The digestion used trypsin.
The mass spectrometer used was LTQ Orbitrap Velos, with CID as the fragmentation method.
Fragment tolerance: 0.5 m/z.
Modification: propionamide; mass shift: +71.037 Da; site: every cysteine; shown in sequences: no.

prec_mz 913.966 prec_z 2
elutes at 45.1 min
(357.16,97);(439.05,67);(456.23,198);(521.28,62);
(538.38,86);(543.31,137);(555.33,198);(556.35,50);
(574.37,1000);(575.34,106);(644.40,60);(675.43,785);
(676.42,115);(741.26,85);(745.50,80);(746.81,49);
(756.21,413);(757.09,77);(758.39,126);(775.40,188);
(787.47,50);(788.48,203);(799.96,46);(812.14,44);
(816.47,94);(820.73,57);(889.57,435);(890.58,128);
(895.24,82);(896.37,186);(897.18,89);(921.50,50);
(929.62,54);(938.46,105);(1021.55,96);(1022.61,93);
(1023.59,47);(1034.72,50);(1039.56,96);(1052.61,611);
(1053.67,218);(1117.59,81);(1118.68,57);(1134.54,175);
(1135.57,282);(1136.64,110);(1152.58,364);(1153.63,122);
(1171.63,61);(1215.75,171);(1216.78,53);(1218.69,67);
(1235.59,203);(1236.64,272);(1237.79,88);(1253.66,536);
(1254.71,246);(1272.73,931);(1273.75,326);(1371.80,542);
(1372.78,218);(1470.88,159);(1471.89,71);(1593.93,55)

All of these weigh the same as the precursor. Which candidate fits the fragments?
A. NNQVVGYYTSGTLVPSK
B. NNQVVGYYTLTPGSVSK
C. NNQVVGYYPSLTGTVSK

The answer is B, NNQVVGYYTLTPGSVSK.

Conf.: 0.99
What each peak is: b3 (357.16), b4 (456.23), b5-NH3 (538.38), b5 (555.33), y6 (574.37), y6 13C (575.34), y7 (675.43), y7 13C (676.42), b7-NH3 (758.39), b7 (775.40), y8 (788.48), y15++ (799.96), y9 (889.57), y9 13C (890.58), b8-NH3 (921.50), b8 (938.46), b9-H2O (1021.55), y10-H2O (1034.72), b9 (1039.56), y10 (1052.61), y10 13C (1053.67), b10-H2O (1134.54), b10-NH3 (1135.57), b10-NH3 13C (1136.64), b10 (1152.58), b10 13C (1153.63), y11 (1215.75), y11 13C (1216.78), b11-H2O (1235.59), b11-NH3 (1236.64), b11-NH3 13C (1237.79), b11 (1253.66), y12 (1272.73), y12 13C (1273.75), y13 (1371.80), y13 13C (1372.78), y14 (1470.88), y14 13C (1471.89), b15 (1593.93)